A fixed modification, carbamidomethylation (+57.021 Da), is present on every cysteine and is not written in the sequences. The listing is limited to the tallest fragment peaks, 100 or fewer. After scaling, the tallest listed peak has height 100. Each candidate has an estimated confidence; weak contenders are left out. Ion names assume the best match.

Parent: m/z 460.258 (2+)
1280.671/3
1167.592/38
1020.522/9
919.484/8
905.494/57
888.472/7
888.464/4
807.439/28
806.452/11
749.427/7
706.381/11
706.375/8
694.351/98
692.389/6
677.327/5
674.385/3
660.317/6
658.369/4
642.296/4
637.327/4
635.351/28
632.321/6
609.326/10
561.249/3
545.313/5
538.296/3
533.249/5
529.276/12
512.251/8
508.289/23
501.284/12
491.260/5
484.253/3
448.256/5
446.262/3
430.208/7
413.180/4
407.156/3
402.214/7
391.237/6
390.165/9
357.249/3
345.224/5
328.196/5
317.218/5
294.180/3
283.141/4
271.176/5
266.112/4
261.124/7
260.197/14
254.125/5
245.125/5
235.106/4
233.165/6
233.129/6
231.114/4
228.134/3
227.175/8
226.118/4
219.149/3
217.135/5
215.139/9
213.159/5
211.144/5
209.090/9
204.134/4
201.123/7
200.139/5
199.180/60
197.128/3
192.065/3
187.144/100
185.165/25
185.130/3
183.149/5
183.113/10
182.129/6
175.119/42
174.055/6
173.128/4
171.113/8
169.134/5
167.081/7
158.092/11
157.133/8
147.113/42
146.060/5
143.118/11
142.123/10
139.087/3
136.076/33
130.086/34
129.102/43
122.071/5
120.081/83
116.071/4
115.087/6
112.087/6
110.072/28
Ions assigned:
147.113: y1 +K
260.197: y2 +I
391.237: y3 +M
545.313: y5 +GP
228.134: b2 +QV
529.276: b5 +FGP
660.317: b6 +M
129.102: y1-H2O
130.086: y1-NH3
512.251: b5-NH3
200.139: a2
501.284: a5
632.321: a6
120.081: imm F
Sequences that fit:
1. QVFGPMIK (toss-up, 60%)
2. REKDMLK (long shot, 10%)
Another sequence also explains some of the peaks.

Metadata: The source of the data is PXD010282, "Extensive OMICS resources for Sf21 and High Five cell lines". The study covers Spodoptera frugiperda and Trichoplusia ni. Sample conditions: strain: Sf21; material: cells; extract: tryptic peptides, high pH reversed-phase prefractionated; method: MaxQuant Andromeda peak list, HCD FTMS. The digestion used trypsin. Note that fragments of known charge are reported as if singly charged.